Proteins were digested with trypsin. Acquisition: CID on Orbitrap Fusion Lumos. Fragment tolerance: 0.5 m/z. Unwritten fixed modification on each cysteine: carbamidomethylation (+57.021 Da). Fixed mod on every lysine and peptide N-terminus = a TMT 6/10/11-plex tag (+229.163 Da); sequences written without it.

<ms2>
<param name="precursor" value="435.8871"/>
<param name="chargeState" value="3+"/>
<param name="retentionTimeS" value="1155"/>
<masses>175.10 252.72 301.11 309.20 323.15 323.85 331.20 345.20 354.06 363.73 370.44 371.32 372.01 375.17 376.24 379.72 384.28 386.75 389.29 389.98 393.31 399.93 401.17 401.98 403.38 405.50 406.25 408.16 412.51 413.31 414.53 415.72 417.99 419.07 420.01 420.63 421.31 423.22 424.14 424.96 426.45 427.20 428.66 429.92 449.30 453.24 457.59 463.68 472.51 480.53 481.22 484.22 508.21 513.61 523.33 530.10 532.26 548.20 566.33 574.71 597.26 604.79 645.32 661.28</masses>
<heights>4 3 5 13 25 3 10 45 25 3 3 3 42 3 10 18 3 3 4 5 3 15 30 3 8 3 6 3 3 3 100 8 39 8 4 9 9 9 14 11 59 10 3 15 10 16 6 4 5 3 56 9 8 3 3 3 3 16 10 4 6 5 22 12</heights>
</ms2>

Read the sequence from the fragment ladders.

The precursor sits at m/z 435.8871 with charge 3+, so the neutral mass is 1304.639 Da.

In the y series, reading runs from the C-terminus and begins at water plus a proton (19.018):
y1 175.10: +156.08 = R
y3 401.17: +226.07 = a gap that could be E + P, or L/I + L/I
y4 548.20: +147.03 = perhaps F, or M(+15.99)
y5 661.28: +113.08 = L/I
From: last y ion; to: whole peptide (MH+); difference: 644.37 = unidentified residues

b series | from N-terminus | start H+ (1.007):
b1 345.20: +344.19 = D with the terminal +229.16
b2 508.21: +163.01 = Y
b3 645.32: +137.11 = H

These steps get as far as DYHL[147.03][226.07]R, leaving the gaps open. I and L are not distinguished.

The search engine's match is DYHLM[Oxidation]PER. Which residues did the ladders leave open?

M[Oxidation] accounts for the 147.03 gap (calc. 147.035).
PE accounts for the 226.07 gap (calc. 226.095).
The peptide's calculated mass is 1304.639 Da.

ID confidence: high
Assigned peaks:
175.10	y1
401.17	y3
548.20	y4
661.28	y5
331.20	y5^2+
399.93	y6^2+
481.22	y7^2+
345.20	b1
508.21	b2
645.32	b3
323.15	b3^2+
379.72	b4^2+
453.24	b5^2+
566.33	b7^2+
429.92	parent-18^3+
401.98	y3 isotope